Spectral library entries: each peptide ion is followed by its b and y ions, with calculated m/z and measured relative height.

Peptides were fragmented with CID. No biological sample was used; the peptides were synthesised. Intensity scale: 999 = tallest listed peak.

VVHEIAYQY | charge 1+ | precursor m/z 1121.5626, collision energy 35
1) 336.203/21 b3
2) 465.246/145 b4
3) 473.203/6 y3
4) 544.240/5 y4
5) 578.330/272 b5
6) 649.367/526 b6
7) 657.324/23 y5
8) 786.367/23 y6
9) 812.430/821 b7
10) 923.426/178 y7
11) 940.489/999 b8
12) 1022.494/8 y8

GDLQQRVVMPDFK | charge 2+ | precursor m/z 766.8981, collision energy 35
1) 286.140/4 b3
2) 294.181/690 y2
3) 399.217/5 b7^2
4) 409.208/44 y3
5) 414.198/5 b4
6) 496.273/7 y8^2
7) 506.261/518 y4
8) 514.271/11 b9^2
9) 560.303/13 y9^2
10) 562.798/6 b10^2
11) 620.311/49 b11^2
12) 624.332/22 y10^2
13) 637.301/238 y5
14) 680.874/983 y11^2
15) 693.845/33 b12^2
16) 698.358/54 b6
17) 736.370/74 y6
18) 738.387/8 y12^2
19) 797.426/61 b7
20) 835.438/34 y7
21) 896.495/353 b8
22) 991.539/24 y8
23) 1027.535/993 b9
24) 1119.598/31 y9
25) 1124.588/11 b10
26) 1239.615/999 b11
27) 1247.656/3 y10
28) 1360.741/1 y11
29) 1386.683/88 b12

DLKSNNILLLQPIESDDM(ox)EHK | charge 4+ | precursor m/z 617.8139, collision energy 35
1) 187.421/1 y4^3
2) 229.118/13 b2
3) 264.106/1 y6^3
4) 279.648/1 b5^2
5) 280.628/3 y4^2
6) 284.172/1 y2
7) 293.117/1 y7^3
8) 336.669/47 b6^2
9) 338.142/3 y5^2
10) 357.213/17 b3
11) 373.826/3 y9^3
12) 393.211/216 b7^2
13) 406.177/7 y10^3
14) 413.214/1 y3
15) 439.171/3 y7^2
16) 444.245/9 b4
17) 448.863/11 y11^3
18) 449.753/126 b8^2
19) 486.557/25 y12^3
20) 503.693/4 y8^2
21) 506.295/138 b9^2
22) 558.288/15 b5
23) 560.235/3 y9^2
24) 560.250/3 y4
25) 561.947/142 y14^3
26) 562.837/89 b10^2
27) 599.641/46 y15^3
28) 608.761/101 y10^2
29) 637.656/10 y16^3
30) 672.331/344 b6
31) 672.790/344 y11^2
32) 675.277/10 y5
33) 675.670/2 y17^3
34) 704.681/10 y18^3
35) 729.332/336 y12^2
36) 747.379/28 y19^3
37) 774.714/7 b20^3
38) 785.074/2 y20^3
39) 785.415/2 b7
40) 785.875/455 y13^2
41) 790.304/6 y6
42) 796.456/7 b14^2
43) 839.972/4 b15^2
44) 842.417/999 y14^2
45) 877.336/7 y7
46) 897.486/4 b16^2
47) 898.499/66 b8
48) 898.959/66 y15^2
49) 954.999/3 b17^2
50) 955.980/1 y16^2
51) 1006.378/2 y8
52) 1011.583/26 b9
53) 1013.002/16 y17^2
54) 1028.517/1 b18^2
55) 1056.518/1 y18^2
56) 1120.565/1 y19^2
57) 1124.667/2 b10
58) 1216.515/7 y10
59) 1344.574/1 y11

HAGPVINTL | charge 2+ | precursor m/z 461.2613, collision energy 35
1) 132.102/4 y1
2) 182.092/1 b4^2
3) 209.103/16 b2
4) 231.627/1 b5^2
5) 233.150/108 y2
6) 266.125/3 b3
7) 288.169/7 b6^2
8) 345.190/26 b7^2
9) 347.193/149 y3
10) 363.178/1 b4
11) 395.714/999 b8^2
12) 460.277/1 y4
13) 462.246/1 b5
14) 559.345/1 y5
15) 575.330/295 b6
16) 656.398/3 y6
17) 689.373/223 b7
18) 713.419/4 y7
19) 784.456/18 y8
20) 790.421/178 b8

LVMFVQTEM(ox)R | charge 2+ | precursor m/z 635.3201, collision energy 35
1) 213.160/147 b2
2) 322.154/99 y2
3) 344.200/134 b3
4) 390.189/38 y6^2
5) 451.197/211 y3
6) 491.269/292 b4
7) 529.244/999 y8^2
8) 552.245/498 y4
9) 578.778/95 y9^2
10) 590.337/537 b5
11) 680.303/833 y5
12) 718.396/243 b6
13) 779.372/640 y6
14) 819.443/104 b7
15) 926.440/566 y7
16) 948.486/62 b8
17) 1057.480/561 y8
18) 1095.521/65 b9
19) 1156.549/7 y9

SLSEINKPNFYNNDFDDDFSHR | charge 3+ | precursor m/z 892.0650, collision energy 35
1) 273.643/8 y4^2
2) 288.155/14 b3
3) 312.178/39 y2
4) 331.156/36 y5^2
5) 388.670/95 y6^2
6) 399.210/239 y3
7) 417.198/58 b4
8) 435.240/8 b8^2
9) 446.183/50 y7^2
10) 492.261/10 b9^2
11) 519.717/159 y8^2
12) 530.282/74 b5
13) 546.278/298 y4
14) 565.796/32 b10^2
15) 577.231/76 y9^2
16) 634.252/197 y10^2
17) 644.325/52 b6
18) 647.327/23 b11^2
19) 661.305/321 y5
20) 691.274/147 y11^2
21) 704.349/72 b12^2
22) 761.370/71 b13^2
23) 772.420/186 b7
24) 772.805/186 y12^2
25) 776.332/336 y6
26) 846.340/163 y13^2
27) 869.473/105 b8
28) 903.361/16 y14^2
29) 951.888/912 y15^2
30) 983.516/99 b9
31) 1007.445/209 b17^2
32) 1015.935/322 y16^2
33) 1038.427/397 y8
34) 1064.958/212 b18^2
35) 1072.956/761 y17^2
36) 1129.499/506 y18^2
37) 1130.584/367 b10
38) 1138.493/55 b19^2
39) 1153.454/220 y9
40) 1194.020/101 y19^2
41) 1237.536/999 y20^2
42) 1250.538/159 b21^2
43) 1267.497/182 y10
44) 1293.647/102 b11
45) 1381.540/144 y11
46) 1407.690/88 b12
47) 1521.733/13 b13
48) 1544.604/47 y12
49) 1636.760/57 b14
50) 1783.829/5 b15
51) 1898.856/4 b16
52) 1902.768/18 y15

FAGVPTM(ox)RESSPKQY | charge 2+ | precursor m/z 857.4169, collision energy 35
1) 276.134/106 b3
2) 310.140/52 y2
3) 375.203/111 b4
4) 438.235/35 y3
5) 472.255/7 b5
6) 497.751/4 y8^2
7) 535.287/337 y4
8) 546.761/1 b10^2
9) 571.269/60 y9^2
10) 573.303/8 b6
11) 590.277/4 b11^2
12) 621.793/4 y10^2
13) 622.320/69 y5
14) 638.803/73 b12^2
15) 670.319/461 y11^2
16) 702.851/132 b13^2
17) 709.352/77 y6
18) 719.853/40 y12^2
19) 720.339/40 b7
20) 748.364/217 y13^2
21) 766.880/999 b14^2
22) 783.883/53 y14^2
23) 838.394/19 y7
24) 876.440/17 b8
25) 994.495/45 y8
26) 1005.482/125 b9
27) 1092.514/121 b10
28) 1141.531/31 y9
29) 1179.546/627 b11
30) 1242.578/27 y10
31) 1276.599/132 b12
32) 1339.631/885 y11
33) 1404.694/183 b13
34) 1438.699/3 y12
35) 1495.721/13 y13

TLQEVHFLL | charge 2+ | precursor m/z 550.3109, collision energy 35
1) 215.139/276 b2
2) 245.186/66 y2
3) 265.160/1 y4^2
4) 314.694/1 y5^2
5) 343.198/74 b3
6) 354.687/10 b6^2
7) 379.216/2 y6^2
8) 392.254/49 y3
9) 428.222/153 b7^2
10) 443.245/640 y7^2
11) 472.240/106 b4
12) 484.764/999 b8^2
13) 499.787/38 y8^2
14) 529.313/282 y4
15) 571.309/106 b5
16) 628.382/132 y5
17) 708.367/139 b6
18) 757.424/325 y6
19) 855.436/187 b7
20) 885.483/938 y7
21) 968.520/603 b8
22) 998.567/6 y8